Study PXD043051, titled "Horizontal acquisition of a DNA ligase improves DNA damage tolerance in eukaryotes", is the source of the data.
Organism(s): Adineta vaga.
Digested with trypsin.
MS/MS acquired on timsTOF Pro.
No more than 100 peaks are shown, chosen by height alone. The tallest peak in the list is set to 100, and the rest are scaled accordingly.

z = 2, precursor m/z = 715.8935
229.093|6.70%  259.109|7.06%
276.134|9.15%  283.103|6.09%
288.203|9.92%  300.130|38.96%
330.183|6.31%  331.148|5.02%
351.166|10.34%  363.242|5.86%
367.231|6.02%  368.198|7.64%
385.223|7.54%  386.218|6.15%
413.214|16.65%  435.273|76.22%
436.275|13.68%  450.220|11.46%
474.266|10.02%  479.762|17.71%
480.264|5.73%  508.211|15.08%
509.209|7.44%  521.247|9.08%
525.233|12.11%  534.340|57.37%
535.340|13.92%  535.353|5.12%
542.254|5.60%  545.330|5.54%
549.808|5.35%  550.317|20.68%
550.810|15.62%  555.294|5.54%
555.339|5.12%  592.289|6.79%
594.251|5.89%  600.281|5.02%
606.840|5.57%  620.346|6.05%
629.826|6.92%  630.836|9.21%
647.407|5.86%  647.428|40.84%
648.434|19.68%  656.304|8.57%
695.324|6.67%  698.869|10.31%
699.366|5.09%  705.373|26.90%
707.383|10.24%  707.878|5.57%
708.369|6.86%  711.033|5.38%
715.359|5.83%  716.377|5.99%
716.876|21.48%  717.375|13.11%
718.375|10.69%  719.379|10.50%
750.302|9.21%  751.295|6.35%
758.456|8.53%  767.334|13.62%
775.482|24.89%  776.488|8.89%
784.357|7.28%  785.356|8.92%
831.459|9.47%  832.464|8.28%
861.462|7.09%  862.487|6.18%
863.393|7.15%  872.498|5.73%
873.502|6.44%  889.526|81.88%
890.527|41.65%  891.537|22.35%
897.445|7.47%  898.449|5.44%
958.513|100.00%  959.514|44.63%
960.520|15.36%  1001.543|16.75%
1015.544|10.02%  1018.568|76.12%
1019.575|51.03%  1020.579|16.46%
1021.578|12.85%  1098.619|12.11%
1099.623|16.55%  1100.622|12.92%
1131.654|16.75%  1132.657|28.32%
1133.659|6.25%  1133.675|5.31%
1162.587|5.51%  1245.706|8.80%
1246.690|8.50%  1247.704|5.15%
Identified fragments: int. NN (229.09), b3-NH3 (283.10), y2 (288.20), b3 (300.13), b4 (413.21), y3 (435.27), y3 M+1 (436.28), b5-NH3 (525.23), y4 (534.34), y4 M+1 (535.34), b5 (542.25), y5 (647.43), y5 M+1 (648.43), b6 (656.30), precursor-NH3²⁺ (707.38), precursor-NH3²⁺ M+1 (707.88), y6-NH3 (758.46), b7-NH3 (767.33), y6 (775.48), y6 M+1 (776.49), b7 (784.36), y7-NH3 (872.50), y7 (889.53), y7 M+1 (890.53), y7 M+2 (891.54), b8 (897.45), b8 M+1 (898.45), y8-NH3 (1001.54), y8 (1018.57), y8 M+1 (1019.58), y8 M+2 (1020.58), y8 M+3 (1021.58), y9 (1131.65), y10 (1245.71)
Peptide call: ANNLENQIVFIR (prob. 0.99)
Modifications: none | Matched intensity: 51% | Cleavages seen: 9 of 11 | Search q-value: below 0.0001